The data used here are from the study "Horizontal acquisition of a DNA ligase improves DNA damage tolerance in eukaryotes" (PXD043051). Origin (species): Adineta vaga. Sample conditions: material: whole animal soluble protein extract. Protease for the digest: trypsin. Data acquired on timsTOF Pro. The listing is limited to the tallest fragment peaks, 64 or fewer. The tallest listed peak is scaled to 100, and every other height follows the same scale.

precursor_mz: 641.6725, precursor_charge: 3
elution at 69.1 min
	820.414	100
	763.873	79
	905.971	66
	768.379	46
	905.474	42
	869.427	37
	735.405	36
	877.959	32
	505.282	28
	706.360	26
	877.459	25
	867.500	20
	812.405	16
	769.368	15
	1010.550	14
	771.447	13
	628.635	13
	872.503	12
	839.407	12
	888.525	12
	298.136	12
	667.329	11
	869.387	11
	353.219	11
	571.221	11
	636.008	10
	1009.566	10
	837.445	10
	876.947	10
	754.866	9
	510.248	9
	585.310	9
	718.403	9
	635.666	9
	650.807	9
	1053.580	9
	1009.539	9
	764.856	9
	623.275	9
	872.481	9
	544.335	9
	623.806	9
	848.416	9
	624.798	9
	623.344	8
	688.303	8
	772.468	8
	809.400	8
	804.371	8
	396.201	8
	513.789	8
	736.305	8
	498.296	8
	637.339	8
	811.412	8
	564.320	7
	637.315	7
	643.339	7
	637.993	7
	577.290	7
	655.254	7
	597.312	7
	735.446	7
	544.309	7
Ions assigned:
* 771.447 = y6
* 872.503 = y7 +T
* 1009.566 = y8 +H
* 505.282 = y8++
* 706.360 = y11++ +EC(cam)L
* 763.873 = y12++ +D
* 820.414 = y13++ +L
* 876.947 = y14++ +I
* 905.474 = y15++ +G
* 754.866 = y12-H2O++
* 811.412 = y13-H2O++
* 623.344 = b6-H2O
* 635.666 = precursor-H2O+++
* 636.008 = precursor-NH3+++
* 905.971 = y15++ isotope
Candidate peptides: {"LGILDEC(cam)LHTLNQIQR": "99%"}
Elemental formula: C82H139N25O26S
Calculated monoisotopic mass: 1922.0044 Da
Precursor error: -4.5 ppm
Backbone bonds with an ion: 8 of 15
Neutral mass: 1921.996 Da
Order not fixed by the main ion series: E6-L8, L11-R16